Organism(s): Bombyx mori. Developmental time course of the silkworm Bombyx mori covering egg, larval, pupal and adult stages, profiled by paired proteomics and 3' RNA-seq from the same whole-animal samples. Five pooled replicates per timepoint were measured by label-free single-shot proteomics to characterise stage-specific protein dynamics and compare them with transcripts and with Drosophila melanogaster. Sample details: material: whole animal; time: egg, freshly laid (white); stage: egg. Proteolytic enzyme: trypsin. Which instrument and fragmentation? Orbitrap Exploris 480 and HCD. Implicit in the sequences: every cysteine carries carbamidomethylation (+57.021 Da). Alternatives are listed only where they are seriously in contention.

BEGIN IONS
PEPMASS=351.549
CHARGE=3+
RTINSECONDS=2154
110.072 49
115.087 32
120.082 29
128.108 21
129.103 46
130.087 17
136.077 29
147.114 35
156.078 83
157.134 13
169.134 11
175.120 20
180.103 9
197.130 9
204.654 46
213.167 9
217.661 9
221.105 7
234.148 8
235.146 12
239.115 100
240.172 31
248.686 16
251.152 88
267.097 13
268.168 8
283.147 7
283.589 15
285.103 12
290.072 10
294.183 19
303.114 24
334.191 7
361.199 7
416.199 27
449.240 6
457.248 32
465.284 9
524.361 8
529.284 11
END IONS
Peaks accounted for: 239.115 [y(2)-64], 156.078 [y(1)], 110.072 [H immonium], 129.103 [b(2)^2], 240.172 [b(2)-17], 416.199 [y(3)], 303.114 [y(2)], 285.103 [y(2)-18], 529.284 [y(4)], 465.284 [y(4)-64], 268.168 [int(PVA)], 524.361 [b(5)]
Possible identities: {"KKPVALLM[Oxidation]H": 0.99}
Mods: oxidation on M8; Elemental formula: C48H85N13O11S; Calculated monoisotopic mass: 1051.6212 Da; Intensity explained: 43%; Backbone bonds with an ion: 5 of 8; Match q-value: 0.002; Protein: Egg-specific protein (693022, Q17219); Residues: 232-240; Measured neutral mass: 1051.625 Da; Termini: one end was not made by the enzyme; Stretches of unproven order: P3-A5